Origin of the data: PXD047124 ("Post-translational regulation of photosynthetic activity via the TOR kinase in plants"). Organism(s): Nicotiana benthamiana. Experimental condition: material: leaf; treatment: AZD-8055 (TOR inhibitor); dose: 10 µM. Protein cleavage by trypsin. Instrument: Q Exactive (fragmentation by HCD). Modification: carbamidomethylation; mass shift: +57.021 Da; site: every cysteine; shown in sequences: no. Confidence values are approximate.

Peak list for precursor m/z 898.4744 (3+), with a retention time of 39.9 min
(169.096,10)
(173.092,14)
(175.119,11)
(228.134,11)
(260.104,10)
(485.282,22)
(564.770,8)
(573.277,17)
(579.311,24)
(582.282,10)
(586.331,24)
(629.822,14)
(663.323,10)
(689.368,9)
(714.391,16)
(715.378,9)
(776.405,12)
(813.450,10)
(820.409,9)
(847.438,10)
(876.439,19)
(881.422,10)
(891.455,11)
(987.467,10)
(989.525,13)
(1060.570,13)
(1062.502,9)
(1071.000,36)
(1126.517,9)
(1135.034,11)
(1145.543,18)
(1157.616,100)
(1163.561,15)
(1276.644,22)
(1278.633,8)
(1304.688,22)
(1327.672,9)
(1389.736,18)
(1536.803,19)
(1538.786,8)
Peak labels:
- y6, 663.323
- y8 +NV, 876.439
- y9 +I, 989.525
- y10 +A, 1060.570
- y11 +P, 1157.616
- y11++, 579.311
- y12 +F, 1304.688
- b6, 820.409
- b7 +A, 891.455
- b9 +NG, 1062.502
- b10 +T, 1163.561
- b10++, 582.282
- b11 +L, 1276.644
- b12 +L, 1389.736
- b13 +F, 1536.803
- b8-H2O, 987.467
- b10-H2O, 1145.543
- b10-H2O++, 573.277
- b11-H2O++, 629.822
- internal PA, 169.096
- internal IN, 228.134
- internal QM, 260.104
Likeliest peptide: RLYQMQANGTLLFPAINVNDSVTK - 90%
Chemical formula: C119H193N33O36S; Theoretical neutral mass: 2692.4007 Da; Mass error: +0.3 ppm; Explained intensity: 63%; Cleavages seen: 11 of 23; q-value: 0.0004; Measured neutral mass: 2692.401 Da